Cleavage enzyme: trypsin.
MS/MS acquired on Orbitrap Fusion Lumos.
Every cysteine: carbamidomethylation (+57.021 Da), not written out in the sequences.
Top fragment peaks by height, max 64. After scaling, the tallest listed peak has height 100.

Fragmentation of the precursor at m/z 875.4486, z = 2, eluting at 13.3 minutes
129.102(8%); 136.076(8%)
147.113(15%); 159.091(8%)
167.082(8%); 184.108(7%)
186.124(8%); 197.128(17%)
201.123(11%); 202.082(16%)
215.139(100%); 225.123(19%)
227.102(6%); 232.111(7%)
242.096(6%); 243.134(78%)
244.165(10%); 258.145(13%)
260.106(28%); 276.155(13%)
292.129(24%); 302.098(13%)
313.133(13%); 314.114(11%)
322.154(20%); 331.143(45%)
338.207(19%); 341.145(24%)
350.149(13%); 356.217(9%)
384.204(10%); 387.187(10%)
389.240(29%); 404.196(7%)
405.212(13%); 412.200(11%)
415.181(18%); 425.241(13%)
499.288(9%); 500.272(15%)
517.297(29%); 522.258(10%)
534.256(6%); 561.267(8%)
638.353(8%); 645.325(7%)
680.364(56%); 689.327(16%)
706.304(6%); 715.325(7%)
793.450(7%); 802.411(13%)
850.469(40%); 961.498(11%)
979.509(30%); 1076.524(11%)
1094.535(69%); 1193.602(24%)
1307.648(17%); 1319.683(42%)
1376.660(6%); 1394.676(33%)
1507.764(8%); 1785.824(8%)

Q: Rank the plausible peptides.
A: ELLSNVDEGIYQLEK
Confidence: very strong, 99%

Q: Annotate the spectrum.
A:
y1: 147.113
y2: 276.155
y3: 389.240
y4: 517.297
y5: 680.364
y6: 793.450
y7: 850.469
y8: 979.509
y9: 1094.535
y10: 1193.602
y11: 1307.648
y12: 1394.676
y13: 1507.764
b2: 243.134
b3: 356.217
y1-H2O: 129.102
y2-H2O: 258.145
y4-H2O: 499.288
y4-NH3: 500.272
y8-H2O: 961.498
y9-H2O: 1076.524
y11-H2O^2: 645.325
y12-H2O: 1376.660
y12-NH3^2: 689.327
y14-NH3^2: 802.411
b2-H2O: 225.123
b3-H2O: 338.207
b4-H2O: 425.241
b6-H2O: 638.353
a2: 215.139
int(LS): 201.123
int(SN): 202.082
int(YQ): 292.129
int(DEG): 302.098
int(IYQ): 405.212
int(DEGI): 415.181
int(YQLE): 534.256
imm. Y: 136.076